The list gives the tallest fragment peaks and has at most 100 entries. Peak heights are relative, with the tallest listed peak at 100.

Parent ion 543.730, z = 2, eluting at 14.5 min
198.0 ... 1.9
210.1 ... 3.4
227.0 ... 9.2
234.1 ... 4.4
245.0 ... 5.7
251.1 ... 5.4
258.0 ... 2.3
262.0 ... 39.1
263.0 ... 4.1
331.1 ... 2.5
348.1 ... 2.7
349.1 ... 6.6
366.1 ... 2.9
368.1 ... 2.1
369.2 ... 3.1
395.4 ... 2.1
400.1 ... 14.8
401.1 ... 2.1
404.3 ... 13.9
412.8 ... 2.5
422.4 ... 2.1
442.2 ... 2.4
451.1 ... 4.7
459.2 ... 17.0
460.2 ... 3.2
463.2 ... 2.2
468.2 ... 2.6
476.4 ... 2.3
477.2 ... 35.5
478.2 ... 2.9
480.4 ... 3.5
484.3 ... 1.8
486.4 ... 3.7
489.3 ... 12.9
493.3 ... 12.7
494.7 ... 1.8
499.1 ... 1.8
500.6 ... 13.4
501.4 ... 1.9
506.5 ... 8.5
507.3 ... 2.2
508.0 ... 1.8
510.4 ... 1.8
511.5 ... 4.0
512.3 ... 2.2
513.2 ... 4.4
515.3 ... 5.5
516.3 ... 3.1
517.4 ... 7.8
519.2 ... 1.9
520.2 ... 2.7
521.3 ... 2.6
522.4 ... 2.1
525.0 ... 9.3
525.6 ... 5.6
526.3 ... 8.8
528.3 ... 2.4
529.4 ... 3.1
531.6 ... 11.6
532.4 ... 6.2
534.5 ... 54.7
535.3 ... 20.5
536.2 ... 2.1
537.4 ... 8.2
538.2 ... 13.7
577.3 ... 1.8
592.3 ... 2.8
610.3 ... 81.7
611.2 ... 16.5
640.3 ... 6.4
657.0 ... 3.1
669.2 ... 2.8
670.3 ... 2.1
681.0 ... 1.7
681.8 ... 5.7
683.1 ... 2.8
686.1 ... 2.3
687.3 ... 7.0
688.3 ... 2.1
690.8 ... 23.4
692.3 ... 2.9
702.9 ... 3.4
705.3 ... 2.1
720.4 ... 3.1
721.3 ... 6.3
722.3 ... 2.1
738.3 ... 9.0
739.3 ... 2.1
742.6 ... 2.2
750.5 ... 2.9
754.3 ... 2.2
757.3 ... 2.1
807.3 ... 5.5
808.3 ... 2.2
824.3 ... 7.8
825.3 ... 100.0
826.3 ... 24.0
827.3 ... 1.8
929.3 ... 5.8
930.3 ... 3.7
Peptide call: TC(+57.02)SQPLHED
Probability: 0.99
Formula: C43H67N13O18S | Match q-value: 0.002 | Order not shown by the fragments: E8-D9
Peak annotations: [(825.3, "y7"), (610.3, "y5"), (534.5, "precursor-H2O^2+"), (262.0, "b2"), (477.2, "b4"), (826.3, "y7 isotope"), (459.2, "b4-H2O"), (611.2, "y5 isotope"), (400.1, "y3"), (493.3, "y8^2+"), (738.3, "y6"), (824.3, "b7"), (687.3, "b6"), (349.1, "b3"), (721.3, "y6-NH3"), (234.1, "a2"), (513.2, "y4"), (263.0, "y2"), (720.4, "y6-H2O"), (478.2, "b4 isotope"), (592.3, "y5-H2O"), (331.1, "b3-H2O"), (739.3, "y6 isotope"), (688.3, "b6 isotope"), (722.3, "y6-NH3 isotope"), (401.1, "y3 isotope")]

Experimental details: Setup: Orbitrap Fusion ETD, CID. Fragment m/z values are accurate only to about 0.5. Sample: chemically synthesised peptides.